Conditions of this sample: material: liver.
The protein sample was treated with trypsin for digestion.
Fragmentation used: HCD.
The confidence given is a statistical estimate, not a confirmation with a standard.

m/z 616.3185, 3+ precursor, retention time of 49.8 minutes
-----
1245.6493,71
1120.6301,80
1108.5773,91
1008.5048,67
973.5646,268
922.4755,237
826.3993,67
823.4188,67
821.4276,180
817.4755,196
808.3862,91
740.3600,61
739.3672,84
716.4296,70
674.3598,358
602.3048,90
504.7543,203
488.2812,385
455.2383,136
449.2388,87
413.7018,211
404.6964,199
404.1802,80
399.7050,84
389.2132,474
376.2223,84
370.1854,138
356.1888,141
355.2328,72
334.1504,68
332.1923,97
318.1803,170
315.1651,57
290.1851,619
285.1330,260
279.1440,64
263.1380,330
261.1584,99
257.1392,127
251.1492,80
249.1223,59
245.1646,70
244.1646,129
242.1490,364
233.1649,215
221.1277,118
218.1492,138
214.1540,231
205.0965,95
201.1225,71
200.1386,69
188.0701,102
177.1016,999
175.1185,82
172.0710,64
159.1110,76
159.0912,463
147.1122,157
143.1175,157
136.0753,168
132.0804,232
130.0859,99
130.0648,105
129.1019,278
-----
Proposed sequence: [Carbamidomethyl]-FLHFHSVTFWVGNAK
Estimated confidence: 0.85
Competing matches: other (0.15)
Formula: C90H123N23O20
Theoretical neutral mass: 1845.9315 Da
Error: +1.2 ppm
Share of listed intensity explained: 65%
Bonds covered: 14 of 14
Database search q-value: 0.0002
Residues the ladder does not order: none
Annotated peaks: 129.10 = y1-H2O | 130.09 = y1-NH3 | 147.11 = y1 | 159.09 = imm(W) | 172.07 = internal GN | 177.10 = a1 | 200.14 = y2-H2O | 201.12 = y2-NH3 | 205.10 = b1 | 218.15 = y2 | 221.13 = internal TF-CO | 249.12 = internal TF | 251.15 = internal LH | 257.14 = internal HF-CO | 285.13 = internal HF | 290.19 = a2 | 315.17 = y3-NH3 | 318.18 = b2 | 332.19 = y3 | 370.19 = b5++ | 389.21 = y4 | 404.70 = b6-H2O++ | 413.70 = b6++ | 455.24 = b3 | 488.28 = y5 | 504.75 = b8-H2O++ | 602.30 = b4 | 674.36 = y6 | 739.37 = b5 | 808.39 = b6-H2O | 821.43 = y7 | 826.40 = b6 | 922.48 = y8 | 1008.50 = b8-H2O | 1108.58 = y10